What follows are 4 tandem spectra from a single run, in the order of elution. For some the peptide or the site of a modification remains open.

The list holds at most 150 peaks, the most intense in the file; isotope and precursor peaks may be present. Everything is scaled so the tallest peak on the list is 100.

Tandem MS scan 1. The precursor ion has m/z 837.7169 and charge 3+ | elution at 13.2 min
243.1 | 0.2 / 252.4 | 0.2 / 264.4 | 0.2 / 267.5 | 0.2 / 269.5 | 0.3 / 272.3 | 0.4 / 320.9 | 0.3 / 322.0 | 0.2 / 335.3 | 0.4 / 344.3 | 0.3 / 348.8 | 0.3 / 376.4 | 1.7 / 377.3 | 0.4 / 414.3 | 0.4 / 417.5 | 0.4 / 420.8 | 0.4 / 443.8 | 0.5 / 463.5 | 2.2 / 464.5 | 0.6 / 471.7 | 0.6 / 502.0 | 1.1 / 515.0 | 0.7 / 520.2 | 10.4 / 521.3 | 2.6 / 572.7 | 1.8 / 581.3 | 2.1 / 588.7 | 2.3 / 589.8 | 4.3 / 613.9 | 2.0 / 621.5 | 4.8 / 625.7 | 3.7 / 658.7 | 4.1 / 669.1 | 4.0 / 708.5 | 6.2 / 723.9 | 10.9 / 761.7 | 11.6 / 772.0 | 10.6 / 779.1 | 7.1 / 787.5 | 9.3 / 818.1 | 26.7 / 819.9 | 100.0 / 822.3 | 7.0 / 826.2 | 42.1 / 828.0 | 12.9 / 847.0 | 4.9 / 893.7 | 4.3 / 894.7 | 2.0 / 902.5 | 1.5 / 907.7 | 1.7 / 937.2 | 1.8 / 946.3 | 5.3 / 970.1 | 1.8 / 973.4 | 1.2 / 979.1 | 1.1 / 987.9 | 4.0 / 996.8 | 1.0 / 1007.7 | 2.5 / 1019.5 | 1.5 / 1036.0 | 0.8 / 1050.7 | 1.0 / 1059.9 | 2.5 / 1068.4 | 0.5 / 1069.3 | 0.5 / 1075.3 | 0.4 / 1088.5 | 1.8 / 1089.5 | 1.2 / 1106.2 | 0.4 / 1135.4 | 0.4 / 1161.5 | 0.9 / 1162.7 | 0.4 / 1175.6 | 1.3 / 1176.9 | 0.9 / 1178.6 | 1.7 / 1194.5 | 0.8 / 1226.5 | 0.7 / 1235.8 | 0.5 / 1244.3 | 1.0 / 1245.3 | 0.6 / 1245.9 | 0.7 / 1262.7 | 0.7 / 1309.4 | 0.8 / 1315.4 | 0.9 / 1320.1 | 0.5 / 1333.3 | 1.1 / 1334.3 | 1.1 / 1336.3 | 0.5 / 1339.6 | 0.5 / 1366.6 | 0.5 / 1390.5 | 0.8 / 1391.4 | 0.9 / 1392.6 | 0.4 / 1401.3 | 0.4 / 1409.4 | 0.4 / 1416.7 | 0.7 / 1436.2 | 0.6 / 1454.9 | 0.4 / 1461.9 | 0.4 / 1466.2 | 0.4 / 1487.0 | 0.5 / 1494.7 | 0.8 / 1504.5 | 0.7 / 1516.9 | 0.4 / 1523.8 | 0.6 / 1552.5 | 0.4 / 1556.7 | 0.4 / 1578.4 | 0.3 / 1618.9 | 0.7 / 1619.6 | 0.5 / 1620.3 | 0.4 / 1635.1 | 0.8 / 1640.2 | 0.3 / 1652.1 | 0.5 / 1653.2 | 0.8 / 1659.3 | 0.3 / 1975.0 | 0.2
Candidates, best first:
1. [TMT6plex]-NSTSS[Phospho]TSNSSAGNNANSTGSK[TMT6plex] (0.20)
2. [TMT6plex]-NSTS[Phospho]STSNSSAGNNANSTGSK[TMT6plex] (0.15)
3. [TMT6plex]-NSTSSTS[Phospho]NSSAGNNANSTGSK[TMT6plex] (0.15)
4. [TMT6plex]-NS[Phospho]TSSTSNSSAGNNANSTGSK[TMT6plex] (0.15)
Labelled peaks for the first candidate:
y3	520.2
y5	708.5
b17^2+	946.3
y4	621.5
y10^2+	589.8
y12^2+	669.1
y11^2+	625.7
y3 isotope	521.3
y8	1007.7
y2	463.5
y2 isotope	464.5

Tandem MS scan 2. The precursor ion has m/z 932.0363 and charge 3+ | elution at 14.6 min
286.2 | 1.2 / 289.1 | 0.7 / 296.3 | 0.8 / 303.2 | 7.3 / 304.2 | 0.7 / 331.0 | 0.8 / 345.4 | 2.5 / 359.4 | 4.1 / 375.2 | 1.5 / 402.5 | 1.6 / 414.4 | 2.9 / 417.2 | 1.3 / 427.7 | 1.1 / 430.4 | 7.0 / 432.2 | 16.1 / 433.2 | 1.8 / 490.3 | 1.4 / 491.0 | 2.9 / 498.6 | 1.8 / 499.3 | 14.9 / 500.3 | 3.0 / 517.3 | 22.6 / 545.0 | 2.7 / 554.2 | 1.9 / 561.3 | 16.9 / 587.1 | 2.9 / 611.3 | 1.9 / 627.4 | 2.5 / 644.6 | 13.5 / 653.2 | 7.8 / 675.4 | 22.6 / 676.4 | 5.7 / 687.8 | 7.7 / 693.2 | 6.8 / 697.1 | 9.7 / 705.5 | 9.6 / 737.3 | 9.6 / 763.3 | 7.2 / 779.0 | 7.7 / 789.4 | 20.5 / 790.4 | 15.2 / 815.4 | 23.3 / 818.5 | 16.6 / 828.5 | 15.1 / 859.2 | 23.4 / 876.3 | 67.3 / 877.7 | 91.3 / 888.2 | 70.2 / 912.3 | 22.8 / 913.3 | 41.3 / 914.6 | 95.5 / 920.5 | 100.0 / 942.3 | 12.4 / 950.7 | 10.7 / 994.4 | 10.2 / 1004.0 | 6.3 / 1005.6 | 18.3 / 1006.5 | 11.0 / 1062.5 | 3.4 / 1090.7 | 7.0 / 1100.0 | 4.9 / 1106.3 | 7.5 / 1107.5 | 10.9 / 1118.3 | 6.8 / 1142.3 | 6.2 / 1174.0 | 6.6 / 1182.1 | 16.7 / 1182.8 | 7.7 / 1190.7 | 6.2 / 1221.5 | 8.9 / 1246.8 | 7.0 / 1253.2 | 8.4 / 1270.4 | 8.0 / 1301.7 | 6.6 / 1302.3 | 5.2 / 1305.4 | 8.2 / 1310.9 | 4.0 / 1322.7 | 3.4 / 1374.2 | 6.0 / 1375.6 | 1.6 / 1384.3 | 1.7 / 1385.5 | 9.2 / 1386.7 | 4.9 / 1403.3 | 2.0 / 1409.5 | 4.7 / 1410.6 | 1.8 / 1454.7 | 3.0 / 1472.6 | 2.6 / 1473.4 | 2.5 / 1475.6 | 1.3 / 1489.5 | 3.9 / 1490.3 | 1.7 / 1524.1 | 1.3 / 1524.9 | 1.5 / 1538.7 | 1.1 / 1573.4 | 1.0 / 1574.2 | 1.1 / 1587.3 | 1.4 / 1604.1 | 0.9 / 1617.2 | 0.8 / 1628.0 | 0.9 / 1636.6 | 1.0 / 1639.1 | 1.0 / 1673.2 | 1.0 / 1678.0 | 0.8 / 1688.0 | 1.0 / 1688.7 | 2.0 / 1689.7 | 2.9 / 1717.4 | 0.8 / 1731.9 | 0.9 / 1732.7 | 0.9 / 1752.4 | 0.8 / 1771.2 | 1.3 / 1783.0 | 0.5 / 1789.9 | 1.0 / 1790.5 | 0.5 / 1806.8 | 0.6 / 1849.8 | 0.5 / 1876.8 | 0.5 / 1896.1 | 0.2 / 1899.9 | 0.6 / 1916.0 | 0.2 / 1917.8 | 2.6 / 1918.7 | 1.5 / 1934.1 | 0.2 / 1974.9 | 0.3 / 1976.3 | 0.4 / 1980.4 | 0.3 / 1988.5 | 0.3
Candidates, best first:
1. [TMT6plex]-EASPSNS[Phospho]C[Carbamidomethyl]QDSTDTESNNEEQR (0.75)
2. [TMT6plex]-EASPS[Phospho]NSC[Carbamidomethyl]QDSTDTESNNEEQR (0.15)
3. [TMT6plex]-EAS[Phospho]PSNSC[Carbamidomethyl]QDSTDTESNNEEQR (0.05)
Organism: Homo sapiens
Labelled peaks for the first candidate:
y7	876.3
b6	815.4
b3	517.3
y5	675.4
y6	789.4
y8	1005.6
y4	561.3
b19^2+	1182.1
y3	432.2
b3-H2O	499.3
b10-H3PO4^2+	644.6
y8 isotope	1006.5
b16-H2O^2+	994.4
y12^2+	705.5
b11^2+	737.3
b10	1385.5
y10	1221.5
b9	1270.4
b11-H3PO4^2+	687.8
y9	1106.3
y2	303.2
y13^2+	763.3
b21-H2O^2+	1301.7
b8	1142.3
y5 isotope	676.4
y12	1409.5
b3-H2O isotope	500.3
b11	1472.6
b11 isotope	1473.4
y12 isotope	1410.6
y3 isotope	433.2
b12-H3PO4	1475.6

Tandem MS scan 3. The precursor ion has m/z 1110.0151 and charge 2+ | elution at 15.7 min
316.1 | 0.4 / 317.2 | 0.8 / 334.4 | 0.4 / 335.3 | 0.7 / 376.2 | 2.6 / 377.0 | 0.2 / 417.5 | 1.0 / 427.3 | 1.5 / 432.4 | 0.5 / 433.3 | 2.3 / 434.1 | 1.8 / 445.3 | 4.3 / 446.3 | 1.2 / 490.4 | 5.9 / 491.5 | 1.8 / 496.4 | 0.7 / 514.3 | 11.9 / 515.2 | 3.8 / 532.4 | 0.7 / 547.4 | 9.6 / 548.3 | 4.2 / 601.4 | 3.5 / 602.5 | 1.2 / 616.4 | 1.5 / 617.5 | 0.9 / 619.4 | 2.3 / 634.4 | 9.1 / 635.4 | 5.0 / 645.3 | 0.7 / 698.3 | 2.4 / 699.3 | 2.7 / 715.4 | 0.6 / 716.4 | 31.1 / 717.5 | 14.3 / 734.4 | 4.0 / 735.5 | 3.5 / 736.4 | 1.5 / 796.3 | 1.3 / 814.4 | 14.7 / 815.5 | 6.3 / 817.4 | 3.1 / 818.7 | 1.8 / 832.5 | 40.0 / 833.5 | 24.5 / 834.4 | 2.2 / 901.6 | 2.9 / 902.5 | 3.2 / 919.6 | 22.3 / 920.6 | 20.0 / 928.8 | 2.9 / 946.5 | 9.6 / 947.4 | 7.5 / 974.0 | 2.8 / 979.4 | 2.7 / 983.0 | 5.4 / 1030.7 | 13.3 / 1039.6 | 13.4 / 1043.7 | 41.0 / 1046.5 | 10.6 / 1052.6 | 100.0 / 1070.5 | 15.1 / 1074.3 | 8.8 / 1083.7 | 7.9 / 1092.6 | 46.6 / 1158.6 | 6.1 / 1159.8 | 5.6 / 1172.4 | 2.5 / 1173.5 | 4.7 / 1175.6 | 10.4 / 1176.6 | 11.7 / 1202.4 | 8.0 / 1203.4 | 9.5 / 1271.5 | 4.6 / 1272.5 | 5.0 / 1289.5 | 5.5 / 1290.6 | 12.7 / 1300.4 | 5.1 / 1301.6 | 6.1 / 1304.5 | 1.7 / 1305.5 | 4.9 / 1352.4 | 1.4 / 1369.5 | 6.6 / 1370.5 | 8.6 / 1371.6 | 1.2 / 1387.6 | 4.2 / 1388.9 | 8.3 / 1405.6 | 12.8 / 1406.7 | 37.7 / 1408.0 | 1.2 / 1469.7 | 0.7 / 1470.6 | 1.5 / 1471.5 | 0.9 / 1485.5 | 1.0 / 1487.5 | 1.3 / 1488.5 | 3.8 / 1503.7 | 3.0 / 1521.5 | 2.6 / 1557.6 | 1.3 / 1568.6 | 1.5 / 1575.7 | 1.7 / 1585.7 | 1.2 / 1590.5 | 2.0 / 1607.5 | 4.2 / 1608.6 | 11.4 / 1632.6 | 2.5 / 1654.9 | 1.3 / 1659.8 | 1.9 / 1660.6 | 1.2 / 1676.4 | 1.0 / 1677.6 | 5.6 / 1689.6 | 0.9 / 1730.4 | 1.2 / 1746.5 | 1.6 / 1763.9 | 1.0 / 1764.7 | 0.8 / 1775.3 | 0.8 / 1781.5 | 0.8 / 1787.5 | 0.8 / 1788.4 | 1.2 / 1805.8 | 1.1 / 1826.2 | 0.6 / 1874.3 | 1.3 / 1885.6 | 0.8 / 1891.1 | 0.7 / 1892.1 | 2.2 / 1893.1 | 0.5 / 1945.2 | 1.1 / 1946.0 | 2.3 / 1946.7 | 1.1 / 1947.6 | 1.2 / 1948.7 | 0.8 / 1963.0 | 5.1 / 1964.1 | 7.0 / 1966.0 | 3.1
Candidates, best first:
1. [TMT6plex]-SQS[Phospho]SDTEQQSPTSGGGK[TMT6plex] (0.45)
2. [TMT6plex]-S[Phospho]QSSDTEQQSPTSGGGK[TMT6plex] (0.40)
3. [TMT6plex]-SQSS[Phospho]DTEQQSPTSGGGK[TMT6plex] (0.10)
Organism: Homo sapiens
Labelled peaks for the first candidate:
y7	832.5
b5-H3PO4	716.4
y7 isotope	833.5
y8	919.6
b5	814.4
b5-H3PO4 isotope	717.5
y9-NH3	1030.7
y12	1405.6
b3-H3PO4	514.3
y10	1175.6
y4	547.4
b7-H3PO4	946.5
y5	634.4
b8-H3PO4	1074.3
b10-NH3	1370.5
b9-H3PO4	1202.4
b10-H2O	1369.5
y10-NH3	1158.6
y3	490.4
y10-NH3 isotope	1159.8
b10-H3PO4	1289.5
b9	1300.4
a9	1272.5
y5 isotope	635.4
b2	445.3
y4 isotope	548.3
b10	1387.6
b3-H3PO4 isotope	515.2
b4-H3PO4	601.4
y8-NH3	902.5
b6-H3PO4	817.4
y13-NH3	1503.7
y8-H2O	901.6
b4	699.3
y1	376.2
b8	1172.4
y2	433.3
y3 isotope	491.5
b10-NH3 isotope	1371.6
b4-H3PO4 isotope	602.5
b2 isotope	446.3

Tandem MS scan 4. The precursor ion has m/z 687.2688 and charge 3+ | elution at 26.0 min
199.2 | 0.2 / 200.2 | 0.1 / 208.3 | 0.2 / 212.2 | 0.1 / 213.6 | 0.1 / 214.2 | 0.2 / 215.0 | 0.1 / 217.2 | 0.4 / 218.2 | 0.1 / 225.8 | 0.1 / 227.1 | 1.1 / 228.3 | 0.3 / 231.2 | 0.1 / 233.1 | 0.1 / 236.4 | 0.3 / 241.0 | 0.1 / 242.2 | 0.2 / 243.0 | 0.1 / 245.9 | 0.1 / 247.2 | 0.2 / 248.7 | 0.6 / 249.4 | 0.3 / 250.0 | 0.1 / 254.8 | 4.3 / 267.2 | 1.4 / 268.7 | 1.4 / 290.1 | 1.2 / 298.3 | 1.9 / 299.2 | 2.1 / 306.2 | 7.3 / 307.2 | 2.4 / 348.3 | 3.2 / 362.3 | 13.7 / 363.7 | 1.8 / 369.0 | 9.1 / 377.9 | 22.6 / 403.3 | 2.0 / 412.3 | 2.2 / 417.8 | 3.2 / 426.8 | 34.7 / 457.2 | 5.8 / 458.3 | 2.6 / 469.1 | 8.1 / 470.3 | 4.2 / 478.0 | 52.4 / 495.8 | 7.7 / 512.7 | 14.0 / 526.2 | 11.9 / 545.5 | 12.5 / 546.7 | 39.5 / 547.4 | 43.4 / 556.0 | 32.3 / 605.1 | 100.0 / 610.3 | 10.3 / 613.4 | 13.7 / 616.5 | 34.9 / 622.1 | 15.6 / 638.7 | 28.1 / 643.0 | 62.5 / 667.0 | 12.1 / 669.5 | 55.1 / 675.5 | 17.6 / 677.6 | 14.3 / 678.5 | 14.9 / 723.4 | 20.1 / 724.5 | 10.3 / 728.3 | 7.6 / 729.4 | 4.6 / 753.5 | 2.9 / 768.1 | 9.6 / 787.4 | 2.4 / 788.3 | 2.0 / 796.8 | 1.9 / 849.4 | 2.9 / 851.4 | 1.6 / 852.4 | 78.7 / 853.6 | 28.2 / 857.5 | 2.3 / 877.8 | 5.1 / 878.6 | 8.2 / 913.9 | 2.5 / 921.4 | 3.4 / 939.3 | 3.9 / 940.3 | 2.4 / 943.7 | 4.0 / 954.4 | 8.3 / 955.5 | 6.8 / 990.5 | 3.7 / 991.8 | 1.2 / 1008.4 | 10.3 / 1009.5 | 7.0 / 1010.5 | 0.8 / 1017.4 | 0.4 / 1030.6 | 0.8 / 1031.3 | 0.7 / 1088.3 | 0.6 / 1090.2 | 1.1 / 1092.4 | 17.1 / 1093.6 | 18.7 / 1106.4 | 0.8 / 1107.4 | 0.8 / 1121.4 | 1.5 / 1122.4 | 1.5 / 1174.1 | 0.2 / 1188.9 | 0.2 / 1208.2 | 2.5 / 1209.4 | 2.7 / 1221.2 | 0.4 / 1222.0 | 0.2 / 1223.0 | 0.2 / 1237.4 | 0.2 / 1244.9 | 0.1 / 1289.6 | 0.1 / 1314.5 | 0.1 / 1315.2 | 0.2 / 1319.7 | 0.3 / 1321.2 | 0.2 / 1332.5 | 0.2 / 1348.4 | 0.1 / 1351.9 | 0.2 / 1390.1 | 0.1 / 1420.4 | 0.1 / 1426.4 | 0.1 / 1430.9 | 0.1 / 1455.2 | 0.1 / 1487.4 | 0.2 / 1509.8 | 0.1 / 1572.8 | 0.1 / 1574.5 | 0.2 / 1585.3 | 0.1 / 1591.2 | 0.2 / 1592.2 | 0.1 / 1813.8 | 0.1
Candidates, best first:
1. [TMT6plex]-ASS[Phospho]PAESS[Phospho]PEDSGYMR (0.70)
2. [TMT6plex]-AS[Phospho]SPAESS[Phospho]PEDSGYMR (0.30)
Organism: Homo sapiens
Labelled peaks for the first candidate:
y10^2+	605.1
b6	852.4
y11^2+	669.5
y8^2+	478.0
b6^2+	426.8
y10-H3PO4^2+	556.0
b6 isotope	853.6
b6-H3PO4^2+	377.9
b5	723.4
b11-H3PO4^2+	675.5
y9-H3PO4^2+	512.7
y5	613.4
b5^2+	362.3
b10^2+	667.0
y4	526.2
b8-H3PO4	1008.4
b12^2+	768.1
y8	954.4
y3 or y8-H2O^2+	469.1
y6	728.3
y2	306.2
b8-H3PO4 isotope	1009.5
b3-H3PO4	457.2
b14^2+	877.8
y6 isotope	729.4
b15^2+	943.7
b7	939.3
b7-H2O	921.4
y13^2+	753.5
b13-H2O^2+	787.4
b7 isotope	940.3
y7	857.5

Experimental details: Taxon: Homo sapiens. The study asks which protein expression and phosphorylation changes follow microtubule depolymerization by vincristine in G1-phase primary acute lymphoblastic leukemia cells. Elutriated G1 cells were treated with vehicle or vincristine for 12 h, with or without palbociclib pretreatment to block death induction, in biological triplicate and measured by TMT-multiplexed phosphoproteomics and total proteomics. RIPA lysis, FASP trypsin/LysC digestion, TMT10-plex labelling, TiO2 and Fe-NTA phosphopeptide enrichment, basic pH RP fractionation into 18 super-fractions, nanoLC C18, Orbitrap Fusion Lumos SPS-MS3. Recorded for this sample: strain: ALL-5 primary acute lymphoblastic leukemia cells; material: cells (G1 phase, elutriated); health: acute lymphoblastic leukemia; medium: Iscove's Modified Dulbecco's Medium with supplements; extract: phosphopeptide enriched (TiO2 and Fe-NTA). enzyme=trypsin. Source instrument: Orbitrap Fusion Lumos. The fragment scans are low resolution (about ±0.5 m/z).